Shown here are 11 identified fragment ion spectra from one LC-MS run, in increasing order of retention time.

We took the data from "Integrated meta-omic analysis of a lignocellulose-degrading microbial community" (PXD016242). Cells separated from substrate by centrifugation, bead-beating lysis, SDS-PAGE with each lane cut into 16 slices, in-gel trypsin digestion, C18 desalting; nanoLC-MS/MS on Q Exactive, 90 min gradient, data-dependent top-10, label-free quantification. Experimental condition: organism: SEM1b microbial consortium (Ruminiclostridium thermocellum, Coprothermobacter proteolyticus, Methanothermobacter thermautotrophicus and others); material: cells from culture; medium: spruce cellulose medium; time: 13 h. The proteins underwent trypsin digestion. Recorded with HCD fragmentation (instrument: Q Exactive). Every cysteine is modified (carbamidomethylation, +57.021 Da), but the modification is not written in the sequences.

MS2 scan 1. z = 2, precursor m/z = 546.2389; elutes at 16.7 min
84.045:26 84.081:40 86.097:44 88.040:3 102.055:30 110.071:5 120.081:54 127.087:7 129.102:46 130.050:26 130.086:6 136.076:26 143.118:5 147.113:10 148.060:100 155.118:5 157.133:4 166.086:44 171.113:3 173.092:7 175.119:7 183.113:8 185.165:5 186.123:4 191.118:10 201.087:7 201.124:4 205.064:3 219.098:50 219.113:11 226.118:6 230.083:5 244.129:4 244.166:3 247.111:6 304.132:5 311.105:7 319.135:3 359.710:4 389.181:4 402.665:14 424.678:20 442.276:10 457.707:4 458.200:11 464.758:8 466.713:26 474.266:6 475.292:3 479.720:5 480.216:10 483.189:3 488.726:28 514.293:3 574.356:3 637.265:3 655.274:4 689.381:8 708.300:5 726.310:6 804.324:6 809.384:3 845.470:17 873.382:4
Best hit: DKYM[+15.9949]TAFAE
Confidence: 0.99
Calculated mass: 1090.4641 Da
Mass error: -0.8 ppm
Explained intensity: 57%
Backbone bonds with an ion: 6 of 8
Taxon: Coprothermobacter proteolyticus
Identified fragments:
84.045  imm(E-H2O)
84.081  imm(K-NH3)
88.040  a1
102.055  imm(E)
120.081  imm(F)
130.050  y1-H2O
136.076  imm(Y)
148.060  y1
173.092  internal-TA
191.118  internal-AF-CO
201.087  y2-H2O
219.098  y2
219.113  internal-AF
226.118  b2-H2O
244.129  b2
311.105  internal-YM[+15.9949]
319.135  b5-H2O^2
389.181  b3-H2O
479.720  y8-H2O^2
480.216  y8-NH3^2
483.189  internal-YM[+15.9949]TA
488.726  y8^2
637.265  b5-H2O
655.274  b5
708.300  b6-H2O
726.310  b6
809.384  b7-CH4SO
873.382  b7
Apparently also in the isolation window: VM[+15.9949]GVDVNTLK, 2+, precursor 546.29. Ions: y1 147.113, b2 247.111, b3 304.132, y5 574.356, y6 689.381, y8 845.470

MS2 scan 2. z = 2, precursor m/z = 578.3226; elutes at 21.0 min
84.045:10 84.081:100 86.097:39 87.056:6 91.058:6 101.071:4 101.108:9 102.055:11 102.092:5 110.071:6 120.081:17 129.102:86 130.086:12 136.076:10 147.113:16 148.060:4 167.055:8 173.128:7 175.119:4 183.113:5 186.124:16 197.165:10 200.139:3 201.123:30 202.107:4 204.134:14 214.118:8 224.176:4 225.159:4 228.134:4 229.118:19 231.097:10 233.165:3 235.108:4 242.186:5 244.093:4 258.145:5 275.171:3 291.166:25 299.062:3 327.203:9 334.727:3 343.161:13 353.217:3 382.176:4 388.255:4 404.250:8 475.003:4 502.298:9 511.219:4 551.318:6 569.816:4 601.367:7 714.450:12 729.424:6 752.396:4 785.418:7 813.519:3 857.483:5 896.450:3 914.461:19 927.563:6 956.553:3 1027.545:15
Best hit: KLESFFISGK
Confidence: 0.99
Calculated mass: 1154.6336 Da
Mass error: -2.5 ppm
Explained intensity: 64%
Backbone bonds with an ion: 8 of 9
Taxon: Acetivibrio thermocellus
Identified fragments:
84.045  imm(E-H2O)
84.081  imm(K-NH3)
86.097  imm(L/I)
101.108  a1
102.055  imm(E)
120.081  imm(F)
129.102  y1-H2O
130.086  y1-NH3
147.113  y1
186.124  y2-H2O
204.134  y2
224.176  b2-H2O
225.159  b2-NH3
242.186  b2
258.145  internal-ISG
291.166  y3
353.217  b3-H2O
382.176  internal-SFF
404.250  y4
511.219  internal-ESFF
551.318  y5
569.816  p-NH3^2
752.396  b6
785.418  y7
896.450  y8-H2O
914.461  y8
1027.545  y9

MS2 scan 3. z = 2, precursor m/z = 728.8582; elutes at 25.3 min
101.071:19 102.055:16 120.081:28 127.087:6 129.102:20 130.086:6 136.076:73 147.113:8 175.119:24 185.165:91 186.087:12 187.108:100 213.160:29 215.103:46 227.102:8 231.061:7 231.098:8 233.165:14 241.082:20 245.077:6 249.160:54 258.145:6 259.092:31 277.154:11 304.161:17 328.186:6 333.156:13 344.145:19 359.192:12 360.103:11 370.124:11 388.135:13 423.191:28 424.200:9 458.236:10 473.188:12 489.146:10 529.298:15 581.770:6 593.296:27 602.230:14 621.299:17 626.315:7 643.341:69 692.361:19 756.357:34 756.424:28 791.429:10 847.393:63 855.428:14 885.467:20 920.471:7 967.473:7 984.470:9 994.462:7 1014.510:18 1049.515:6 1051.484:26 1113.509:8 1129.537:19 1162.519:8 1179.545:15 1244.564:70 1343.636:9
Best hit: IVDDEELPLEER
Confidence: 0.90
Calculated mass: 1455.7093 Da
Mass error: -5.1 ppm
Explained intensity: 33%
Backbone bonds with an ion: 9 of 11
Identified fragments:
102.055  imm(E)
175.119  y1
185.165  a2
213.160  b2
304.161  y2
328.186  b3
360.103  internal-DDE
489.146  internal-DDEE
626.315  y5-NH3
643.341  y5
756.424  y6
885.467  y7
1014.510  y8
1129.537  y9
1244.564  y10
1343.636  y11

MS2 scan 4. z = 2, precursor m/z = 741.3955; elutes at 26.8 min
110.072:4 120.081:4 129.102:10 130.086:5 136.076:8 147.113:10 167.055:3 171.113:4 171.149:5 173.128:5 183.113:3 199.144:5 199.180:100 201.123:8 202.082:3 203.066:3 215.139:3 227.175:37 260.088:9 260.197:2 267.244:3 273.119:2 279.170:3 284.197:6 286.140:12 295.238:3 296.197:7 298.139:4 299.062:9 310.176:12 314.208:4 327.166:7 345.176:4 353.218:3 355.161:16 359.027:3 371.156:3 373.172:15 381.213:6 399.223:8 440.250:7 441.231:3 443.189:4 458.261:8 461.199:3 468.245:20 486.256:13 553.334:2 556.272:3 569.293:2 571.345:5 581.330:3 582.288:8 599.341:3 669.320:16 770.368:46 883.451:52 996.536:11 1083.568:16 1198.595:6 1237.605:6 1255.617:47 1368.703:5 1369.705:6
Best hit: ILGDSIITSNSAYK
Confidence: 0.99
Calculated mass: 1480.7773 Da
Mass error: -0.6 ppm
Explained intensity: 84%
Backbone bonds with an ion: 13 of 13
Taxon: Acetivibrio thermocellus
Identified fragments:
129.102  y1-H2O
130.086  y1-NH3
136.076  imm(Y)
147.113  y1
171.113  internal-LG
173.128  internal-SI-CO
183.113  internal-SI-H2O
199.180  a2
201.123  internal-SI
202.082  internal-SN
203.066  internal-DS
215.139  internal-IT
227.175  b2
260.088  internal-GDS
273.119  internal-NSA
284.197  b3
286.140  internal-LGD
296.197  internal-SII-H2O
310.176  y2
314.208  internal-SII
373.172  internal-LGDS
381.213  y3
399.223  b4
458.261  a5
468.245  y4
486.256  b5
571.345  a6
581.330  b6-H2O
582.288  y5
599.341  b6
669.320  y6
770.368  y7
883.451  y8
996.536  y9
1083.568  y10
1198.595  y11
1237.605  y12-H2O
1255.617  y12
1368.703  y13
1369.705  y13+i

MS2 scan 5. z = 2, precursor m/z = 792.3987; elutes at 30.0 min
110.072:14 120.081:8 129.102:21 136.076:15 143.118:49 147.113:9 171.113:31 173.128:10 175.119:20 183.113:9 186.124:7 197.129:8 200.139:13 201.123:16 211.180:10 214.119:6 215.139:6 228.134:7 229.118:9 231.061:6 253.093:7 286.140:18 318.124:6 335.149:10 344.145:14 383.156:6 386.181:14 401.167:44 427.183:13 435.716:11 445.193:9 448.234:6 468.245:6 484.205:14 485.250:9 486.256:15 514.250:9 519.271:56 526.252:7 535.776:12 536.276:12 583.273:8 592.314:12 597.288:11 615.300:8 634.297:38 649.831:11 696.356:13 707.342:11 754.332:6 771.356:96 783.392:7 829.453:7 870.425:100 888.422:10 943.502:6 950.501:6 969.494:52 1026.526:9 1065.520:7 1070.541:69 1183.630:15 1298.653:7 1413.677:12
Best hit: GIDDLTVVHDAICR
Confidence: 0.99
Calculated mass: 1582.7773 Da
Mass error: +3.5 ppm
Explained intensity: 82%
Backbone bonds with an ion: 12 of 13
Taxon: Coprothermobacter proteolyticus
Identified fragments:
110.072  imm(H)
143.118  a2
171.113  b2
173.128  internal-TV-CO
175.119  y1
183.113  internal-TV-H2O
197.129  internal-LT-H2O
201.123  internal-TV
215.139  internal-LT
229.118  internal-ID
231.061  internal-DD
253.093  internal-HD
286.140  b3
318.124  y2-NH3
335.149  y2
344.145  internal-IDD
383.156  b4-H2O
401.167  b4
435.716  y7^2
445.193  internal-DDLT
448.234  y3
485.250  y8^2
486.256  a5
514.250  b5
519.271  y4
535.776  y9^2
536.276  y9^2+i
592.314  y10^2
597.288  b6-H2O
615.300  b6
634.297  y5
649.831  y11^2
696.356  b7-H2O
707.342  y12^2
754.332  y6-NH3
771.356  y6
783.392  p-H2O^2
870.425  y7
950.501  b9
969.494  y8
1065.520  b10
1070.541  y9
1183.630  y10
1298.653  y11
1413.677  y12

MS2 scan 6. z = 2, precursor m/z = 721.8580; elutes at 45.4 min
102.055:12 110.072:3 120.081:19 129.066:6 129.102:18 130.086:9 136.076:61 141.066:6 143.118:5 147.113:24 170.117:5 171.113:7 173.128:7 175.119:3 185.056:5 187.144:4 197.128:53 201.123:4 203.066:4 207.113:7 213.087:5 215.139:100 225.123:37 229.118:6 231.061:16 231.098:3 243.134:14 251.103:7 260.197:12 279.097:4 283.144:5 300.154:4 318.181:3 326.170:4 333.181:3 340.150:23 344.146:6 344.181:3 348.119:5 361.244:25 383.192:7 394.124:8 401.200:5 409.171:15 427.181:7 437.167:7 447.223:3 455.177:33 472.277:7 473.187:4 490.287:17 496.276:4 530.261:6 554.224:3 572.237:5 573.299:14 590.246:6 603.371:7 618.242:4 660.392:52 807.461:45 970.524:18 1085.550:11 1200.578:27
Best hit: ELDDYFGLETLK
Confidence: 0.99
Calculated mass: 1441.6977 Da
Mass error: +2.6 ppm
Explained intensity: 78%
Backbone bonds with an ion: 10 of 11
Taxon: Acetivibrio thermocellus
Identified fragments:
102.055  a1
120.081  imm(F)
129.102  y1-H2O
130.086  y1-NH3
136.076  imm(Y)
143.118  internal-GL-CO
147.113  y1
171.113  internal-GL
201.123  internal-LD-CO
203.066  internal-DD-CO
213.087  internal-ET-H2O
215.139  a2
225.123  b2-H2O
229.118  internal-LD
231.061  internal-DD
231.098  internal-ET
243.134  b2
251.103  internal-DY-CO
260.197  y2
279.097  internal-DY
300.154  internal-GLE
318.181  internal-FGL
326.170  internal-LET-H2O
340.150  b3-H2O
344.146  internal-LDD
344.181  internal-LET
361.244  y3
394.124  internal-DDY
401.200  internal-GLET
447.223  internal-FGLE
455.177  b4-H2O
472.277  y4-H2O
473.187  b4
490.287  y4
603.371  y5
618.242  b5-H2O
660.392  y6
807.461  y7
970.524  y8
1085.550  y9
1200.578  y10

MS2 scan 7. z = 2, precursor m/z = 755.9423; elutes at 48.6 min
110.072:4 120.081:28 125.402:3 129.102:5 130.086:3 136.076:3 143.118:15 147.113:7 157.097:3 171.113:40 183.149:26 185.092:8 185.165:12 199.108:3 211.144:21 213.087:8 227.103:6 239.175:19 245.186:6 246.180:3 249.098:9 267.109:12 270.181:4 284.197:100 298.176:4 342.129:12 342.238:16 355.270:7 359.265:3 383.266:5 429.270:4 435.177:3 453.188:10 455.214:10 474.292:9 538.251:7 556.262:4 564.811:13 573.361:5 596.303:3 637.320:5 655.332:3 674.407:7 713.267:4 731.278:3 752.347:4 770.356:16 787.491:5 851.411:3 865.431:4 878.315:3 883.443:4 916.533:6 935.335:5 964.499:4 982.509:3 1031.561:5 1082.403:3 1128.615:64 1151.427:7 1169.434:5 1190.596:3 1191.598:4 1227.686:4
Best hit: GLLVPDELTVDIVK
Confidence: 0.99
Calculated mass: 1509.8654 Da
Mass error: +3.1 ppm
Explained intensity: 58%
Backbone bonds with an ion: 12 of 13
Taxon: Acetivibrio thermocellus
Identified fragments:
129.102  y1-H2O
130.086  y1-NH3
143.118  a2
147.113  y1
171.113  b2
185.092  internal-PD-CO
213.087  internal-PD
246.180  y2
284.197  b3
342.129  internal-PDE
342.238  y3-NH3
355.270  a4
359.265  y3
383.266  b4
455.214  internal-PDEL
474.292  y4
556.262  internal-PDELT
564.811  y10^2
573.361  y5
655.332  internal-PDELTV
674.407  y6
787.491  y7
916.533  y8
1031.561  y9
1128.615  y10
1227.686  y11
Apparently also in the isolation window: EHWYDM[+15.9949]GFSPLL, 2+, precursor 755.84. Ions: y2 245.186, b2 267.109, y4 429.270, b3 453.188, b5 731.278, b6 878.315, b7 935.335, b8 1082.403, b9 1169.434

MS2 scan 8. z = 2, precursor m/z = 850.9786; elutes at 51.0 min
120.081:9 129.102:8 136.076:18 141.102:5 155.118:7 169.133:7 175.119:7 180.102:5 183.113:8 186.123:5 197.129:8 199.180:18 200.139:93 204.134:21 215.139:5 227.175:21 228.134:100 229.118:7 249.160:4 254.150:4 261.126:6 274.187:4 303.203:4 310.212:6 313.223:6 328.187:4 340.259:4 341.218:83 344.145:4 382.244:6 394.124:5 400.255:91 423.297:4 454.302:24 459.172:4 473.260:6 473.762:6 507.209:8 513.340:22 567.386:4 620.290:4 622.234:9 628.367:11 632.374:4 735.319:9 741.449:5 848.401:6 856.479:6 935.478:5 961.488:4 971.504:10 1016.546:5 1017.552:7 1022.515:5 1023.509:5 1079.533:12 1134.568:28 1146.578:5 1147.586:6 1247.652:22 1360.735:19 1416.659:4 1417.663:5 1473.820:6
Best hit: NIIIIYDDIDLPVGK
Confidence: 0.99
Calculated mass: 1699.9396 Da
Mass error: +1.8 ppm
Explained intensity: 80%
Backbone bonds with an ion: 12 of 14
Taxon: Acetivibrio thermocellus
Identified fragments:
129.102  y1-H2O
136.076  imm(Y)
169.133  internal-PV-CO
186.123  y2-H2O
197.129  internal-PV
199.180  internal-II-CO
200.139  a2
204.134  y2
227.175  internal-II
228.134  b2
229.118  internal-DI
254.150  internal-PVG
303.203  y3
310.212  internal-LPV
313.223  a3
340.259  internal-III
341.218  b3
344.145  internal-DDI
382.244  y4-H2O
394.124  internal-YDD
400.255  y4
454.302  b4
459.172  internal-DDID
507.209  internal-IYDD
513.340  y5
567.386  b5
628.367  y6
741.449  y7
856.479  y8
971.504  y9
1134.568  y10
1247.652  y11
1360.735  y12
1473.820  y13

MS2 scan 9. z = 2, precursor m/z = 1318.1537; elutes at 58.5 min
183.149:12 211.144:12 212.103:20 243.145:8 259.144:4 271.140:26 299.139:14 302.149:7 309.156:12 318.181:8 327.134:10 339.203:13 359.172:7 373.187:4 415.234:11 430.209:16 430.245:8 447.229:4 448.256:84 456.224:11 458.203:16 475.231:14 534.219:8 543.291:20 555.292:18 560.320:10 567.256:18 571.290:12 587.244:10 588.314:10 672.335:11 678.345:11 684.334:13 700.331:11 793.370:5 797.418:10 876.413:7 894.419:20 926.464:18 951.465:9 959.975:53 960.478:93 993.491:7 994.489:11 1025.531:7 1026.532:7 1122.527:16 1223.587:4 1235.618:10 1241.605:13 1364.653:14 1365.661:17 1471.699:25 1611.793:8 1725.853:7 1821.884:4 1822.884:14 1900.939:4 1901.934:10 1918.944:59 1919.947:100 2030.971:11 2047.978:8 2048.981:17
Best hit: GNVFGIEPPNFVELEVTDTEPGFK
Confidence: 0.98
Calculated mass: 2634.2853 Da
Mass error: +2.8 ppm
Explained intensity: 72%
Backbone bonds with an ion: 13 of 23
Taxon: Acetivibrio thermocellus
Identified fragments:
212.103  internal-PN
243.145  a3
271.140  b3
302.149  internal-PGF
309.156  internal-PPN
318.181  internal-FGI
359.172  internal-PNF
430.245  y4-H2O
448.256  y4
456.224  internal-PPNF
458.203  b5-NH3
475.231  b5
555.292  internal-PPNFV
560.320  a6
571.290  b6-NH3
588.314  b6
678.345  y6
684.334  internal-PPNFVE
700.331  b7-NH3
793.370  y7
876.413  y8-H2O
894.419  y8
951.465  y17-NH3^2
959.975  y17^2
960.478  y17^2+i
993.491  y9
1122.527  y10
1235.618  y11
1364.653  y12
1365.661  y12+i
1821.884  y16
1900.939  y17-H2O
1901.934  y17-NH3
1918.944  y17
1919.947  y17+i
2030.971  y18-NH3
2047.978  y18
2048.981  y18+i

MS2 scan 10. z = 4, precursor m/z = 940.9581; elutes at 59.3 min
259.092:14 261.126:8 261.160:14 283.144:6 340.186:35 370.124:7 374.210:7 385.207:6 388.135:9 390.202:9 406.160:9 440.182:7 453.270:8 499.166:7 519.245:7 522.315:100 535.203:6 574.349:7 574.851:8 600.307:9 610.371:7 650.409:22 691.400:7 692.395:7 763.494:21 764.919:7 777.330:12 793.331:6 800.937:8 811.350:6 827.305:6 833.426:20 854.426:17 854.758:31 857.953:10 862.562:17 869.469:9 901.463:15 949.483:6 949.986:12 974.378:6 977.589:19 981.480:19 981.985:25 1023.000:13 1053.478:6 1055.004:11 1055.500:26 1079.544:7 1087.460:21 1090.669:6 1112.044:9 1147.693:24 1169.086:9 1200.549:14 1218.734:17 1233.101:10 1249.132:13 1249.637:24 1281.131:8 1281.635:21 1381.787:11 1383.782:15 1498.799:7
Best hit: LFEEEEYFIPELLM[+15.9949]CSDAM[+15.9949]YAGLDVLKPHIR
Confidence: 0.99
Calculated mass: 3759.7874 Da
Mass error: +4.2 ppm
Explained intensity: 84%
Backbone bonds with an ion: 20 of 30
Taxon: Acetivibrio thermocellus
Identified fragments:
259.092  internal-EE
261.126  internal-LM[+15.9949]
261.160  b2
340.186  internal-IPE
370.124  internal-EEE-H2O
374.210  internal-LLM[+15.9949]
385.207  internal-GLDV
388.135  internal-EEE
390.202  b3
406.160  internal-FEE
440.182  internal-EYF
453.270  internal-IPEL
519.245  b4
522.315  y4
535.203  internal-FEEE
574.349  y10^2
574.851  y10^2+i
600.307  internal-PELLM[+15.9949]
650.409  y5
691.400  y12^2
763.494  y6
764.919  y13^2
777.330  b6
854.426  y22^3
854.758  y22^3+i
857.953  y15^2
862.562  y7
869.469  y16-CH4SO^2
901.463  y16^2
949.483  y17-CH4SO^2
949.986  y17-CH4SO^2+i
977.589  y8
981.480  y17^2
981.985  y17^2+i
1023.000  y18-CH4SO^2
1055.004  y18^2
1055.500  y18^2+i
1087.460  b8
1090.669  y9
1147.693  y10
1200.549  b9
1218.734  y11
1249.132  y22-CH4SO^2
1249.637  y22-CH4SO^2+i
1281.131  y22^2
1281.635  y22^2+i
1381.787  y12

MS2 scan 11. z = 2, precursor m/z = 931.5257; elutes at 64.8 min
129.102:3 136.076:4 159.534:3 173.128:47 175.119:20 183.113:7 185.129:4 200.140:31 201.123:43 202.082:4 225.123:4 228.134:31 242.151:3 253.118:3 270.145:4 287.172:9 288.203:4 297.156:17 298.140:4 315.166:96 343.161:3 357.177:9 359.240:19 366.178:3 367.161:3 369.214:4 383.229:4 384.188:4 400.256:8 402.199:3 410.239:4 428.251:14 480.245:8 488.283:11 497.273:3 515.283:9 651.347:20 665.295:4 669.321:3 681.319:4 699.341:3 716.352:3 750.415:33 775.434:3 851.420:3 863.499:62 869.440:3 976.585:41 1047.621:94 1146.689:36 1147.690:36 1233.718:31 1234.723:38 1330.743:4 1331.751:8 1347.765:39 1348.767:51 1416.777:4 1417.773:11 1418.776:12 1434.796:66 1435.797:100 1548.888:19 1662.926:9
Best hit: SLNLSNSVAIIVYEALR
Confidence: 0.99
Calculated mass: 1861.0309 Da
Mass error: +3.2 ppm
Explained intensity: 90%
Backbone bonds with an ion: 15 of 16
Taxon: Acetivibrio thermocellus
Identified fragments:
136.076  imm(Y)
173.128  a2
175.119  y1
183.113  b2-H2O
185.129  internal-AI
200.140  internal-LN-CO
201.123  b2
202.082  internal-SN
228.134  internal-LN
287.172  a3
288.203  y2
297.156  b3-H2O
298.140  b3-NH3
315.166  b3
359.240  y3
400.256  a4
402.199  internal-LSNS
410.239  b4-H2O
428.251  b4
488.283  y4
497.273  b5-H2O
515.283  b5
651.347  y5
716.352  b7
750.415  y6
863.499  y7
869.440  b9-NH3
976.585  y8
1047.621  y9
1146.689  y10
1147.690  y10+i
1233.718  y11
1234.723  y11+i
1330.743  y12-NH3
1347.765  y12
1348.767  y12+i
1416.777  y13-H2O
1417.773  y13-NH3
1418.776  y13-NH3+i
1434.796  y13
1435.797  y13+i